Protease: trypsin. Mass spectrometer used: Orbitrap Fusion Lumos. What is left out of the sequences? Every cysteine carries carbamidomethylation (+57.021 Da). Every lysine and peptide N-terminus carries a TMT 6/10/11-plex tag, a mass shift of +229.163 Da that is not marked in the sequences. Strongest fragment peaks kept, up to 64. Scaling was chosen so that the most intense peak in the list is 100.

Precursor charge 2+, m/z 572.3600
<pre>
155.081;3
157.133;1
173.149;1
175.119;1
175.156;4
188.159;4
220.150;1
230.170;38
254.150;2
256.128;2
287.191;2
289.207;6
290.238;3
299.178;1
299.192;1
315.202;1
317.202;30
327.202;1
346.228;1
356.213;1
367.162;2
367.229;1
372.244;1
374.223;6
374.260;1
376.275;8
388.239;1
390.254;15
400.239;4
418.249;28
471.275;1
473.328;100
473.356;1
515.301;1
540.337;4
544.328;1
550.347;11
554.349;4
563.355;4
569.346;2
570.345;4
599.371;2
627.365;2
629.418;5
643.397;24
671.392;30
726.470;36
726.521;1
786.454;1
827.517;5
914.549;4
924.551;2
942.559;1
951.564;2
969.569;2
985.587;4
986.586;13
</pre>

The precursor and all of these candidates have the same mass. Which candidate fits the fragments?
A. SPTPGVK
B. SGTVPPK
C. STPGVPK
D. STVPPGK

Answer C: STPGVPK. Matches (b and y ions) = 5 for A, 6 for B, 9 for C and 5 for D.

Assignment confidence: 95%
Matched peaks:
y2: 473.328
whole tag: 230.170
y5: 726.470
b5: 671.392
b1: 317.202
b2: 418.249
a5: 643.397
a2: 390.254
y1: 376.275
a1: 289.207
y4: 629.418
y6: 827.517
parent-H2O(2+): 563.355
b2-H2O: 400.239
PG internal: 155.081
PGV internal: 254.150
TPG internal: 256.128
b3: 515.301